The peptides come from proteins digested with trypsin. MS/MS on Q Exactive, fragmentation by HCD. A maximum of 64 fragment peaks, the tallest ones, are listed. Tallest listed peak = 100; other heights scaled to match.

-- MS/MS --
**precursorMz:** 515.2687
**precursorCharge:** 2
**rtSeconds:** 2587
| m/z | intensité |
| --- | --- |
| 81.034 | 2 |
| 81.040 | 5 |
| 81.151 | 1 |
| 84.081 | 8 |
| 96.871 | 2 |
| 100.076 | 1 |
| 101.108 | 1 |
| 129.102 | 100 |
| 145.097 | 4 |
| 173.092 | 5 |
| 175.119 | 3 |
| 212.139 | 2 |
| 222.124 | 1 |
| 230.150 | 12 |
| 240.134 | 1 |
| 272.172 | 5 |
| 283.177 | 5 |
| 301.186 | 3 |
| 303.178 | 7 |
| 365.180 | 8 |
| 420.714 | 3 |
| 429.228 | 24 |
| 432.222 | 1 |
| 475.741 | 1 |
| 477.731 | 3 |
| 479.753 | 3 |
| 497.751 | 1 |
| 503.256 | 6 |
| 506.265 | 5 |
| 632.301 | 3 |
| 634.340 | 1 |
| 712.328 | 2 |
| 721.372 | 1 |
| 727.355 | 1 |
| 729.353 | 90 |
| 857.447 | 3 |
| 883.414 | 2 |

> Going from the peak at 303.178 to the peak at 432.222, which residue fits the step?
Gap: 129.044 | Match: glutamate (E) | Residue mass: 129.043

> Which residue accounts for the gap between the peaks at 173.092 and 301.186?
A residue mass of 128.095, that of lysine (K), matches the observed gap of 128.094.

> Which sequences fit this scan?
ATKPEAEQR
Confidence: very high
Other candidates: none

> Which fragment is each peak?
175.119 = y1 | 303.178 = y2 | 432.222 = y3 | 503.256 = y4 | 632.301 = y5 | 729.353 = y6 | 365.180 = y6(2+) | 857.447 = y7 | 429.228 = y7(2+) | 479.753 = y8(2+) | 173.092 = b2 | 301.186 = b3 | 727.355 = b7 | 712.328 = y6-17 | 420.714 = y7-17(2+) | 283.177 = b3-18 | 145.097 = a2 | 506.265 = parent-18(2+) | 212.139 = internal TK-18 | 230.150 = internal TK | 84.081 = immonium K-17 | 101.108 = immonium K

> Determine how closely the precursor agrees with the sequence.
-2.2 ppm, based on a calculated m/z of 515.2698.

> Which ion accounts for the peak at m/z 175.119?
What appears at m/z 175.119 is y1, namely the last residue (R), charge 1+.

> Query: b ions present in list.
b2, b3 and b7.

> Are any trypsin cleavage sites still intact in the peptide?
There are none.